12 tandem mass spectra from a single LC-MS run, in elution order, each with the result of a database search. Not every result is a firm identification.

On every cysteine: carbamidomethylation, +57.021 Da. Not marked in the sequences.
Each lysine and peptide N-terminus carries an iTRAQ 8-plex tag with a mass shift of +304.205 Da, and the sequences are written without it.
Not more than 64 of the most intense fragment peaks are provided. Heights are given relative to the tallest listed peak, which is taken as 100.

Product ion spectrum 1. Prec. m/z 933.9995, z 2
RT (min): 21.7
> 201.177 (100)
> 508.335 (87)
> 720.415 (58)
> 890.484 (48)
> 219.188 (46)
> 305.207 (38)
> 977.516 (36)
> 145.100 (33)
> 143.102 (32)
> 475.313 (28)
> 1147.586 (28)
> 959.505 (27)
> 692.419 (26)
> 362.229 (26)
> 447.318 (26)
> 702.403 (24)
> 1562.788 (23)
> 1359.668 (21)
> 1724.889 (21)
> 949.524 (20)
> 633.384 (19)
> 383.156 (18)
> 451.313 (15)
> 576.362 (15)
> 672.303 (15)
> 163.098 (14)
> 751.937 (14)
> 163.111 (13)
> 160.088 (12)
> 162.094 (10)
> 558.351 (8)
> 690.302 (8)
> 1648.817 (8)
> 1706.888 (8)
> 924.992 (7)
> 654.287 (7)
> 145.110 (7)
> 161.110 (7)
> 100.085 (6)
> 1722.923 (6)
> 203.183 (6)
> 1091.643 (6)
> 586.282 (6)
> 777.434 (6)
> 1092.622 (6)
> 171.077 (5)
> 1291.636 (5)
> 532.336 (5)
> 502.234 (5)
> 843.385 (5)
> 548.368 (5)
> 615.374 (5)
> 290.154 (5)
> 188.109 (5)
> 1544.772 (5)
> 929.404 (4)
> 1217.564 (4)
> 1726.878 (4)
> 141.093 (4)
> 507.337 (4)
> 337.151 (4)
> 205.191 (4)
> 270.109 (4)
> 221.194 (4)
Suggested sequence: no confident match

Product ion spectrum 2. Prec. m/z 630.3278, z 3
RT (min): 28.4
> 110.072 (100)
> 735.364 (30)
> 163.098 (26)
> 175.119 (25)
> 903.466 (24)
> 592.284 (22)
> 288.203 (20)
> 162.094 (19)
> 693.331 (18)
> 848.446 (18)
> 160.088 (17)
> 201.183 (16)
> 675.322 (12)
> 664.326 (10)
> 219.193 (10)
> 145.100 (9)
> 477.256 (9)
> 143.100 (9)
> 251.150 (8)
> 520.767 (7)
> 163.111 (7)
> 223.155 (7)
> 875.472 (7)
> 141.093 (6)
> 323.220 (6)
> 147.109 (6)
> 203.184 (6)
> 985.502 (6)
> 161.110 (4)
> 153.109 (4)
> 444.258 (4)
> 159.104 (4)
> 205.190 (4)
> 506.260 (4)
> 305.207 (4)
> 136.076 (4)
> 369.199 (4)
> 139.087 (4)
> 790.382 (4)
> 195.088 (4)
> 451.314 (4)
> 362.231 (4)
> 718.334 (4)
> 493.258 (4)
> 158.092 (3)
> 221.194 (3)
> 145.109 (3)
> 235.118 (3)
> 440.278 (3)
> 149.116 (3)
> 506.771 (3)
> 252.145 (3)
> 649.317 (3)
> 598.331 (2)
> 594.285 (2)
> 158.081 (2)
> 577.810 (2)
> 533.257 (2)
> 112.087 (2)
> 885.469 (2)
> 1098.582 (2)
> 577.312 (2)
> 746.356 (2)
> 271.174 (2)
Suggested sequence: GDDTPLHLAASHGHR with an M+1 precursor - 0.99
Marked peaks: imm(H) = 110.072, imm(R-NH3) = 112.087, y1-NH3 = 158.092, y1 = 175.119, internal HG = 195.088, internal LH-CO = 223.155, internal LH = 251.150, b1 = 362.231, y3 = 369.199, b2 = 477.256, y9++ = 493.258, y4 = 506.260, b7++ = 520.767, b8++ = 577.312, b8++ M+1 = 577.810, b3 = 592.284, y11++ = 598.331, y6 = 664.326, b4-H2O = 675.322, b4 = 693.331, y7-NH3 = 718.334, y7 = 735.364, b5 = 790.382, y8 = 848.446, a6 = 875.472, b6-H2O = 885.469, b6 = 903.466, y9 = 985.502, y10 = 1098.582

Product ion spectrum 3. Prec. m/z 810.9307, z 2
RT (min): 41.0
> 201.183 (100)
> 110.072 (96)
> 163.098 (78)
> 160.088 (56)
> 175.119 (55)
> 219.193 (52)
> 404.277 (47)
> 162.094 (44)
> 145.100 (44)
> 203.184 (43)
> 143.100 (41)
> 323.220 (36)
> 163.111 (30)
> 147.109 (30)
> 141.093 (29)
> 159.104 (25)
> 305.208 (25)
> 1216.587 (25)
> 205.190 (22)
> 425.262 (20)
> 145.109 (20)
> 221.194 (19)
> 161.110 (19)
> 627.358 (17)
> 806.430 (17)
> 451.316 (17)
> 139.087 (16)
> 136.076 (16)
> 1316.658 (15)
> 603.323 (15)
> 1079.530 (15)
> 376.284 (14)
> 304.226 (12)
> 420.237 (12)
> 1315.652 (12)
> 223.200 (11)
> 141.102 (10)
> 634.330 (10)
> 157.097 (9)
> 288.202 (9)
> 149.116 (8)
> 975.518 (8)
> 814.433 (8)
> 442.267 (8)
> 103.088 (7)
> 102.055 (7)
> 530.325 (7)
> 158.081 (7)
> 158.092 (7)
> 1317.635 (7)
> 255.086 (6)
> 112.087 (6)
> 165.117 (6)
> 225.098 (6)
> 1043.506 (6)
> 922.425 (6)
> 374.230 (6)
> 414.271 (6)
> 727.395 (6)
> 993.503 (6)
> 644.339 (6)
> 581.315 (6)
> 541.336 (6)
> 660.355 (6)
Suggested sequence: VHSADVFHTFR with an M+1 precursor - 0.50
Marked peaks: imm(H) = 110.072, imm(R-NH3) = 112.087, y1-NH3 = 158.092, y1 = 175.119, a1 = 376.284, b1 = 404.277, b2 = 541.336, y6 = 806.430, b5 = 814.433, y9 = 1079.530, y10 = 1216.587

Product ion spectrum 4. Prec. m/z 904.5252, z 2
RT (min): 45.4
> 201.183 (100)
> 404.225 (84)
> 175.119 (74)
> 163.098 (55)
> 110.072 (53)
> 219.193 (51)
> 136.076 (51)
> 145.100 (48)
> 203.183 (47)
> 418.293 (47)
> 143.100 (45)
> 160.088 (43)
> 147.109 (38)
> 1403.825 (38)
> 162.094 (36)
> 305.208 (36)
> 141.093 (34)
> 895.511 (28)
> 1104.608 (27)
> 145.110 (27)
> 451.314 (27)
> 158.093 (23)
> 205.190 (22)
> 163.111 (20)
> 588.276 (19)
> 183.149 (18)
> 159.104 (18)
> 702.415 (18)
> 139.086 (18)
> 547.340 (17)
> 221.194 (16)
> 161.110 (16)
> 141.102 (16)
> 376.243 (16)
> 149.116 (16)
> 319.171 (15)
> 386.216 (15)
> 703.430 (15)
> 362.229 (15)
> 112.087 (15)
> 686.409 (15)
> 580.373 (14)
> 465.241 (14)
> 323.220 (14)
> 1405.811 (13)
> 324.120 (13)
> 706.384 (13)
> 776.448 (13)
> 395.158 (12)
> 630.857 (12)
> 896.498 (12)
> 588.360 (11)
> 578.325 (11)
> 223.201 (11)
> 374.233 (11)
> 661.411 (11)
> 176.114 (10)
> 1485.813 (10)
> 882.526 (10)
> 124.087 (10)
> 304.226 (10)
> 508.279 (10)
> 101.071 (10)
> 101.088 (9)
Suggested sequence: LERPVIYIDQTR with an M+1 precursor - 0.99
Marked peaks: imm(Q) = 101.071, imm(R-NH3) = 112.087, imm(Y) = 136.076, y1-NH3 = 158.093, y1 = 175.119, y3-H2O = 386.216, y3 = 404.225, b1 = 418.293, b2 = 547.340, b7++ = 588.360, y10++ = 630.857, b3-NH3 = 686.409, b9++ = 702.415, b5-NH3 = 882.526, precursor-NH3++ = 895.511, y9 = 1104.608, b9 = 1403.825

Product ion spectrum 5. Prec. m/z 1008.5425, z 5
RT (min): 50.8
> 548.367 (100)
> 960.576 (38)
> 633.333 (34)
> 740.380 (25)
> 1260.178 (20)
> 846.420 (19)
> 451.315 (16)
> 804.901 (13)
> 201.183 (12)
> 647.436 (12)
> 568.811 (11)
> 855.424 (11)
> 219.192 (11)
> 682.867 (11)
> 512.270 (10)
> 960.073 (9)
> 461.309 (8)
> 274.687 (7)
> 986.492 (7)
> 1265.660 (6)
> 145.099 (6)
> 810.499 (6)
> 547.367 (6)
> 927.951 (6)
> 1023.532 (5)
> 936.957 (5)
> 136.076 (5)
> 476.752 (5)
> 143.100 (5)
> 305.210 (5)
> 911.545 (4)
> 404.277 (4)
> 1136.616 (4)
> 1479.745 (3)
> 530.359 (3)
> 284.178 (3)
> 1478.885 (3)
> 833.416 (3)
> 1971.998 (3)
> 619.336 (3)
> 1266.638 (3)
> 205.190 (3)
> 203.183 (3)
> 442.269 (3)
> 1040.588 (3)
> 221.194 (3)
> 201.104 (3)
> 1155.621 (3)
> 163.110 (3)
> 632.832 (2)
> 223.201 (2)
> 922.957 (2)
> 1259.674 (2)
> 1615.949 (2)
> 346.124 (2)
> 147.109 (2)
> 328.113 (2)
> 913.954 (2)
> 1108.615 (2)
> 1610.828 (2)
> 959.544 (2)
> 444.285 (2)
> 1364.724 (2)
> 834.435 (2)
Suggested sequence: VKGDVDVSLPKLEGDLTGPSVDVEVPDVELECPDAK with an M+1 precursor - 0.50
Marked peaks: b1 = 404.277, y1 = 451.315, y6++ = 512.270, y7++ = 568.811, y8++ = 633.333, y9++ = 682.867, y10++ = 740.380, y6 = 1023.532, y7 = 1136.616, y8 = 1265.660, y9 = 1364.724, y10 = 1479.745

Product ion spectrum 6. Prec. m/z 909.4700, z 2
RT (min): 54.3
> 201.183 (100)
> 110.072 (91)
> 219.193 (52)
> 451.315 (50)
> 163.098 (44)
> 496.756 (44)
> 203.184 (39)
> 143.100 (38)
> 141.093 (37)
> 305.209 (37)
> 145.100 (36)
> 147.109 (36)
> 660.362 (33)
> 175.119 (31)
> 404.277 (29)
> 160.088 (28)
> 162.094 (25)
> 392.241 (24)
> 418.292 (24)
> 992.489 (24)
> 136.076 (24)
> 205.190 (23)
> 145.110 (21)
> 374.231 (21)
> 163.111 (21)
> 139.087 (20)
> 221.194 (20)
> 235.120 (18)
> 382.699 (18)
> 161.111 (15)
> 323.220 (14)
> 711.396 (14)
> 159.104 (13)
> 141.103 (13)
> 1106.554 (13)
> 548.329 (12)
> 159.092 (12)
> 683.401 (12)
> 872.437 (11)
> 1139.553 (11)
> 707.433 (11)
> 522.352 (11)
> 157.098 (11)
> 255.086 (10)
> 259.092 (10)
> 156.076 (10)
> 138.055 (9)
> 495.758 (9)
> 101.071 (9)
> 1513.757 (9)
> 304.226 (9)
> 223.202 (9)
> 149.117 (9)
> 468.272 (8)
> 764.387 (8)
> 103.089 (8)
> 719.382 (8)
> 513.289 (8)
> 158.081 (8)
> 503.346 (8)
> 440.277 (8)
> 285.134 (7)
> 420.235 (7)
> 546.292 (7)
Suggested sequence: SVGYPHPDWIWR with an M+1 precursor - 0.60
Marked peaks: imm(H) = 110.072, imm(Y) = 136.076, imm(W) = 159.092, y1 = 175.119, tag ion = 305.209, b1 = 392.241, b3 = 548.329, y4 = 660.362, a4 = 683.401, b4 = 711.396, y6 = 872.437, y7-NH3 = 992.489, y8 = 1106.554

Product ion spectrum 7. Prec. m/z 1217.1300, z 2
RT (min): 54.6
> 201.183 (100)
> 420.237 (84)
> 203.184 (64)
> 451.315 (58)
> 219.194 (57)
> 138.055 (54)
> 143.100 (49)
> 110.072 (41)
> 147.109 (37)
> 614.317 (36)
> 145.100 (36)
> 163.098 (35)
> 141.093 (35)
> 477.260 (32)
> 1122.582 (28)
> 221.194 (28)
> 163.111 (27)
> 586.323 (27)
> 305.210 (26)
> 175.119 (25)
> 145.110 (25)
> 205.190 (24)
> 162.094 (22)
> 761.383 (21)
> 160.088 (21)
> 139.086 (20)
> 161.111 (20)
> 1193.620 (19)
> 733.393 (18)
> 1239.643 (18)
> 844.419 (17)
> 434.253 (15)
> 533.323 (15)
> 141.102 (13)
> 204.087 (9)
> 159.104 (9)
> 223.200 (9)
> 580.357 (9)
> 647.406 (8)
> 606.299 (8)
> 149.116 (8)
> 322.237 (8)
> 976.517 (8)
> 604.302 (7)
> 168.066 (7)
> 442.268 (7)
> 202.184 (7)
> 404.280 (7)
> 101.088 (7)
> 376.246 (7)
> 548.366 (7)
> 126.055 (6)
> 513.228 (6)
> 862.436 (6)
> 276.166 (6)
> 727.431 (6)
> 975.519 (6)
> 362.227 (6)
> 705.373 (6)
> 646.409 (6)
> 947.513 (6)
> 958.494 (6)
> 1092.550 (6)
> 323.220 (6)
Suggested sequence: DGHFTLFAPTNEAFEK with an M+1 precursor - 0.98
Marked peaks: imm(H) = 110.072, tag ion = 305.210, b1 = 420.237, y1 = 451.315, b2 = 477.260, internal PTNEA = 513.228, y2 = 580.357, a3 = 586.323, b3 = 614.317, y3 = 727.431, a4 = 733.393, b4 = 761.383, b5-H2O = 844.419, b5 = 862.436, b6 = 975.519, b6 M+1 = 976.517, b7 = 1122.582, b8 = 1193.620, y8 = 1239.643

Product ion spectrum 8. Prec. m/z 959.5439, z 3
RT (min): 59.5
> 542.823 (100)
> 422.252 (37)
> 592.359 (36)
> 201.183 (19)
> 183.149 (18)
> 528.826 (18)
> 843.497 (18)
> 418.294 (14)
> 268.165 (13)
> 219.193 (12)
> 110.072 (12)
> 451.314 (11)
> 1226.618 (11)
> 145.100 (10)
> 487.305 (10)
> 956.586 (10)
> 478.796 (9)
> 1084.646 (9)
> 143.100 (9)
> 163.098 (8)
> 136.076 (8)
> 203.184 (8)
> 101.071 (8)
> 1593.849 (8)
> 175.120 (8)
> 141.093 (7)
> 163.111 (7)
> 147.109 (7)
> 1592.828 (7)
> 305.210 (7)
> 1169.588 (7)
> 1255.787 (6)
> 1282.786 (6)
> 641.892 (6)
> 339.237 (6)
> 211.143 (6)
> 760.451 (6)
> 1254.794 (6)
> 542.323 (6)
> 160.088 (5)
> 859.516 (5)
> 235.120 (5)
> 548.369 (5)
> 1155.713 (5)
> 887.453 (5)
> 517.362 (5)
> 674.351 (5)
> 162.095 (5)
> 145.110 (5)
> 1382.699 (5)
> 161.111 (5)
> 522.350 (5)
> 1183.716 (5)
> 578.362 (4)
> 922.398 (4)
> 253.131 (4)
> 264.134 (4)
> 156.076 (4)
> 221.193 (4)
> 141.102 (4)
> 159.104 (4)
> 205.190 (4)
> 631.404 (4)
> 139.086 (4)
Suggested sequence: RLPGDIQVVPIGVGPNANVQELER with an M+2 precursor - 0.90
Marked peaks: imm(Q) = 101.071, y1 = 175.120, internal LP-CO = 183.149, internal LP = 211.143, internal LPG = 268.165, tag ion = 305.210, b5++ = 422.252, b6++ = 478.796, b7++ = 542.823, b8++ = 592.359, b9++ = 641.892, y5 = 674.351, b5 = 843.497, y7 = 887.453, b6 = 956.586, b7 = 1084.646, a8 = 1155.713, y10 = 1169.588, b8 = 1183.716, y11 = 1226.618, b9 = 1282.786, y13 = 1382.699, y15 = 1592.828

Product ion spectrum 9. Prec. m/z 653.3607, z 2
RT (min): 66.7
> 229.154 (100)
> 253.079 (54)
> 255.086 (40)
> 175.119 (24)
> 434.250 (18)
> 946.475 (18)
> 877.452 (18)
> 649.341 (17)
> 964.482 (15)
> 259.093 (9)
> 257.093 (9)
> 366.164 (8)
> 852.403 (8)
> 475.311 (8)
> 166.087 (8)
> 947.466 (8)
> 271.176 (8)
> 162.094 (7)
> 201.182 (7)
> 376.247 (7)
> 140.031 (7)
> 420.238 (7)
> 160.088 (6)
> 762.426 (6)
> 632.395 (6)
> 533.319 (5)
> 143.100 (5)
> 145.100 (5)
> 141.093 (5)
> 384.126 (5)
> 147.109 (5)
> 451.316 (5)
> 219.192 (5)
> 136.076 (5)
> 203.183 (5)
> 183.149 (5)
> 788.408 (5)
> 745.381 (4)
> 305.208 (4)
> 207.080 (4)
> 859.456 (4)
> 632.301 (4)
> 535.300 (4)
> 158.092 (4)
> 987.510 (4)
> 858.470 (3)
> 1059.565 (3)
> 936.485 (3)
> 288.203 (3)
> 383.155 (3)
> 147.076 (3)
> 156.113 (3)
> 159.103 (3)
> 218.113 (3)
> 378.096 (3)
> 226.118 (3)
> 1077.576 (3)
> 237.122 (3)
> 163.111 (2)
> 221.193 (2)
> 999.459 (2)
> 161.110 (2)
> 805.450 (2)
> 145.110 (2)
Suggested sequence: ETNLDSLPL - 0.99
Marked peaks: y2 = 229.154, b1 = 434.250, b2 = 535.300, b3 = 649.341, b4 = 762.426, b5-H2O = 859.456, b5 = 877.452, a6 = 936.485, b6-H2O = 946.475, b6-NH3 = 947.466, b6 = 964.482, b7-H2O = 1059.565, b7 = 1077.576

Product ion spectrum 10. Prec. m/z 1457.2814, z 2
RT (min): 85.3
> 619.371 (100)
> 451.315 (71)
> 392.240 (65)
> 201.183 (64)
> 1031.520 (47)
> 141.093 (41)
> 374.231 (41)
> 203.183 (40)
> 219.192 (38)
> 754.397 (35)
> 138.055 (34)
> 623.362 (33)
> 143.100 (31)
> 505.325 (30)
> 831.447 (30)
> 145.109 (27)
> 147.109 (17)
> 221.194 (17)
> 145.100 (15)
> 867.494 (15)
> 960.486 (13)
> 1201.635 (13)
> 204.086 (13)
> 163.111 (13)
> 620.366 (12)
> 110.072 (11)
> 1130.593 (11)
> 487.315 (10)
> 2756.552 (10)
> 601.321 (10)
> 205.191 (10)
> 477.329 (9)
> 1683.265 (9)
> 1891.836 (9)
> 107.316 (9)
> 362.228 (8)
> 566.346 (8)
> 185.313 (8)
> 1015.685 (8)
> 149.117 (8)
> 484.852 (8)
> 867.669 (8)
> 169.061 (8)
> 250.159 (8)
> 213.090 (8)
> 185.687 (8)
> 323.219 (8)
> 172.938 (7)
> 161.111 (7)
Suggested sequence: SINPDEAVAYGAAVQAAILMGDK with an M+1 precursor - 0.95
Marked peaks: b1 = 392.240, y1 = 451.315, a2 = 477.329, b2-H2O = 487.315, b2 = 505.325, y2 = 566.346, b3 = 619.371, y3 = 623.362, y4 = 754.397, b5 = 831.447, y5 = 867.494, b6 = 960.486, b7 = 1031.520, b8 = 1130.593, b9 = 1201.635

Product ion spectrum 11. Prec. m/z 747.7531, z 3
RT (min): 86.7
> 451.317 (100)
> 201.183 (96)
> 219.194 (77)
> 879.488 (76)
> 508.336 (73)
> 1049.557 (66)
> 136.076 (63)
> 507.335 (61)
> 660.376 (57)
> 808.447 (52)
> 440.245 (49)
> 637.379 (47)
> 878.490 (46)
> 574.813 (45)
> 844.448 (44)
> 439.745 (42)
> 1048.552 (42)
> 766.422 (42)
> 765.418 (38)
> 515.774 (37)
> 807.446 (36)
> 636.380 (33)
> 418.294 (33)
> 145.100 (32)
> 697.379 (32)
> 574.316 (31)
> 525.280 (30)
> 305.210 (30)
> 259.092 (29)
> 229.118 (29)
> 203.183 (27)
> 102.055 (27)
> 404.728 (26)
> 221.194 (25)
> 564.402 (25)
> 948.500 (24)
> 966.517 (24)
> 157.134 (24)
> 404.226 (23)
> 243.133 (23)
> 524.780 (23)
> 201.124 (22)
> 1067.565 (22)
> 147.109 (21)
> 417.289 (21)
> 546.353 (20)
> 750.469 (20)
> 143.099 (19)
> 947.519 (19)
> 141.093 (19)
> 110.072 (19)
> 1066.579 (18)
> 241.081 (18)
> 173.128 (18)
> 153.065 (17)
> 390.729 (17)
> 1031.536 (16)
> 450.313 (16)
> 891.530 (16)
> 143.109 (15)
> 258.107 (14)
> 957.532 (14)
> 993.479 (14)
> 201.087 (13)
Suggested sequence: TYQFLQEYLDAIK with an M+1 precursor - 0.70
Marked peaks: imm(E) = 102.055, imm(Y) = 136.076, tag ion = 305.210, y1 = 451.317, y2 = 564.402, b3 = 697.379, y4 = 750.469, b4 = 844.448, b5 = 957.532

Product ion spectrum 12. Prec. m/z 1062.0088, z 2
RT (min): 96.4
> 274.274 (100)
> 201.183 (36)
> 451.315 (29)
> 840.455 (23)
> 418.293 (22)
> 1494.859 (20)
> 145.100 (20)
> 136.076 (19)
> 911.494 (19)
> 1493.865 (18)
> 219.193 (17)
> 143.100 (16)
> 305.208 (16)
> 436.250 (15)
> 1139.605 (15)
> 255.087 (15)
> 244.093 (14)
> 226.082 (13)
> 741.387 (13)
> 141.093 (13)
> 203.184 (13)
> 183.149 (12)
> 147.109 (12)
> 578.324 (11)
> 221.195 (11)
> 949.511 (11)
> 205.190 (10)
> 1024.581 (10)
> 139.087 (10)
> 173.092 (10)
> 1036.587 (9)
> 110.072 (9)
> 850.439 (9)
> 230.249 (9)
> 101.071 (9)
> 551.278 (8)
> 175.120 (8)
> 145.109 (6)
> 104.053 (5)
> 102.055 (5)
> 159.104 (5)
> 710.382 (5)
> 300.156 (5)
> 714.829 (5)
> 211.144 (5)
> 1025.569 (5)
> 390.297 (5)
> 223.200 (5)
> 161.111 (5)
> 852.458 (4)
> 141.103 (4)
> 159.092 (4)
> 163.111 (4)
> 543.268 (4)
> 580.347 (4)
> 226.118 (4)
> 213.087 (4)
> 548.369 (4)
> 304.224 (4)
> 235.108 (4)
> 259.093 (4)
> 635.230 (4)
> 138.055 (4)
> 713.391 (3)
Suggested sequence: LCYVALDFEQEMAMV - 0.99
Marked peaks: imm(Q) = 101.071, imm(E) = 102.055, imm(M) = 104.053, imm(Y) = 136.076, tag ion = 305.208, a1 = 390.297, b1 = 418.293, b2 = 578.324, a3 = 713.391, b3 = 741.387, b4 = 840.455, b5 = 911.494, b6 = 1024.581, b7 = 1139.605

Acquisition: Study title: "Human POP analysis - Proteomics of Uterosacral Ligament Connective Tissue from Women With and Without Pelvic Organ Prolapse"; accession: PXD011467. In terms of species, the sample is from Homo sapiens. Experimental condition: material: uterosacral ligament connective tissue. Proteolysis: trypsin. Measurements were performed with Q Exactive as the instrument.